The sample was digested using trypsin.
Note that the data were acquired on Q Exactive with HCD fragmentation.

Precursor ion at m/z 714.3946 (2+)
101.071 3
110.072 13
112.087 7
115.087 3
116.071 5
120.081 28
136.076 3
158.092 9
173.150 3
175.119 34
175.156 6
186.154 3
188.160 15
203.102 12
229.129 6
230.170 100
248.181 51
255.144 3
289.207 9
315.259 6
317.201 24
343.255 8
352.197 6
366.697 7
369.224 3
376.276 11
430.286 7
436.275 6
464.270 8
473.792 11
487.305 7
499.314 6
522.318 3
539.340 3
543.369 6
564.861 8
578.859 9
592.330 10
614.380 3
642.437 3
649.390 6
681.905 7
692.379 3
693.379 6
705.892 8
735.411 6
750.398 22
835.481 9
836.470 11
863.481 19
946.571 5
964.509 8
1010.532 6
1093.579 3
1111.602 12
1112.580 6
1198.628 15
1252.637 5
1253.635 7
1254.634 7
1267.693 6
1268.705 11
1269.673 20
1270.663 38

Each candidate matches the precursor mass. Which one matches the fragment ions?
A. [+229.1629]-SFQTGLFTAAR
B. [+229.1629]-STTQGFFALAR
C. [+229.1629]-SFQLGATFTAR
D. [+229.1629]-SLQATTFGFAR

Choice A, [+229.1629]-SFQTGLFTAAR. b and y ions matched in the spectrum: 12 for A, 4 for B, 7 for C and 4 for D.

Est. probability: 0.99
Fragment matches:
175.119: y1 +R
735.411: y7
836.470: y8 +T
964.509: y9 +Q
317.201: b1 +[+229.1629]-S
464.270: b2 +F
592.330: b3 +Q
693.379: b4 +T
750.398: b5 +G
863.481: b6 +L
1010.532: b7 +F
1111.602: b8 +T
158.092: y1-NH3
229.129: y2-NH3
1093.579: b8-H2O
289.207: a1
436.275: a2
835.481: a6
705.892: p-NH3++
101.071: imm. Q
112.087: imm. R-NH3
120.081: imm. F
230.170: intact tag